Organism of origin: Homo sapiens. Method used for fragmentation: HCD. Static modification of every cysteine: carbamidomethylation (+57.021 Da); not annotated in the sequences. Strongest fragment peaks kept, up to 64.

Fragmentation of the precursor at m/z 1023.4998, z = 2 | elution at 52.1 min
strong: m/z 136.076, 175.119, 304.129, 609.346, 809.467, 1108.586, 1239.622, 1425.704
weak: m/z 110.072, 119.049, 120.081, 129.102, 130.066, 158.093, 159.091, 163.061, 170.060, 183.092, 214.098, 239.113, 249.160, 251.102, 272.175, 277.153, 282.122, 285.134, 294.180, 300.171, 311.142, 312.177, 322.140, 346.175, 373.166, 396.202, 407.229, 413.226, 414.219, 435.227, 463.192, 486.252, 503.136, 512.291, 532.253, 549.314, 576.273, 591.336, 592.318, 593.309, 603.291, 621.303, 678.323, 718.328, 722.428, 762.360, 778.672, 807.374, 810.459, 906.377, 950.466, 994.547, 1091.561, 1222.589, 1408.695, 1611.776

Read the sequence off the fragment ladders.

For precursor m/z 1023.4998 and charge 2+: neutral mass 2044.985 Da.

The y series goes from the C-terminus, and its starting value is water plus a proton (19.018):
y1 175.119: +156.101 = R
y2 312.177: +137.058 = H
y3 413.226: +101.049 = T
y4 512.291: +99.065 = V
y5 609.346: +97.055 = P
y6 722.428: +113.082 = L/I
y7 809.467: +87.039 = S
y9 994.547: +185.080 = possibly A + N, or G + Q (order not shown)
y10 1108.586: +114.039 = N
y11 1239.622: +131.036 = M
y12 1425.704: +186.082 = W
y13 1611.776: +186.072 = W
Spacing between the final y ion and MH+: 434.22 = residues not identified by this step

b ladder from the N-terminus, baseline proton = 1.007:
b? 322.140: +321.133 = residues not identified by this step
b? 435.227: +113.087 = L/I
b? 621.303: +186.076 = W
b? 807.374: +186.071 = W

So far the sequence reads [gap 321.133]LWWMN[gap 185.080]SLPVTHR, with masses in place of the unread parts. I and L are not distinguished.

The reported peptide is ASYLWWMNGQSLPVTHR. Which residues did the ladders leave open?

321.133 = ASY (calculated 321.132)
185.080 = GQ (calculated 185.080)
Total: 2044.994 Da calculated, 2044.985 Da from the precursor.

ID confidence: very strong
Explained peaks: y5+ at 609.35, Imm-Y at 136.08, b3-H2O+ at 304.13, y11+ at 1239.62, y10+ at 1108.59, y12+ at 1425.70, y7+ at 809.47, y1+ at 175.12, y9+ at 994.55, y3+ at 413.23, b3+ at 322.14, Imm-W at 159.09, b5+ at 621.30, Imm-H at 110.07, y6+ at 722.43, y2+ at 312.18, b4+ at 435.23, y13+ at 1611.78, y5-NH3+ at 592.32, y11-NH3+ at 1222.59, a5+ at 593.31, internal WW at 373.17, b5-H2O+ at 603.29, a4+ at 407.23, internal YL-CO at 249.16, y10-NH3+ at 1091.56, internal TH at 239.11, internal LW at 300.17, b6+ at 807.37, y4+ at 512.29, y3-NH3+ at 396.20, y12-NH3+ at 1408.70, internal SY at 251.10, y5-H2O+ at 591.34, internal YL at 277.15, internal LWW at 486.25, internal LW-CO at 272.18, y1-NH3+ at 158.09